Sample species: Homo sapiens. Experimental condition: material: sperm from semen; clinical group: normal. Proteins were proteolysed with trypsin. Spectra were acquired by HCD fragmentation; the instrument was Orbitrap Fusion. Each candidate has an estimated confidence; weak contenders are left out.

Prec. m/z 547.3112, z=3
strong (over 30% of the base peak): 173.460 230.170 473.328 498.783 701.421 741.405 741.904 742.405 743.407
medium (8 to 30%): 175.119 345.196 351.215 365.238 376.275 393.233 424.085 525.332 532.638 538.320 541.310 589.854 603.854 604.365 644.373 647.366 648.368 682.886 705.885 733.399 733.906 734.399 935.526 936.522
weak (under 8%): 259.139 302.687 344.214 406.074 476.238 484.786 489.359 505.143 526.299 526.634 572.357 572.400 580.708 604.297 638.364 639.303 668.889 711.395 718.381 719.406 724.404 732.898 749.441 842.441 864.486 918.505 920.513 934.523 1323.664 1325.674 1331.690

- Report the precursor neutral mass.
  1638.912 Da, obtained as 3 × (m/z − 1.00728).

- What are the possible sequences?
  [TMT6plex]-DMYK[TMT6plex]PLSATR
Reliability: 0.99
Alternatives: none in contention

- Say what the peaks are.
  y1: 175.119
cleaved tag: 230.170
y2-NH3: 259.139
b1: 345.196
b2: 476.238
b4(2+): 498.783
prec-H2O(3+): 541.310
b6(2+): 603.854
b7-H2O(2+): 638.364
b3: 639.303
y6: 644.373
b7(2+): 647.366
y9(2+): 648.368
b8(2+): 682.886
b9-H2O(2+): 724.404
b9(2+): 733.399

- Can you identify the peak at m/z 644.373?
  At m/z 644.373: y6, corresponding to the last 6 residues (PLSATR), charge 1+.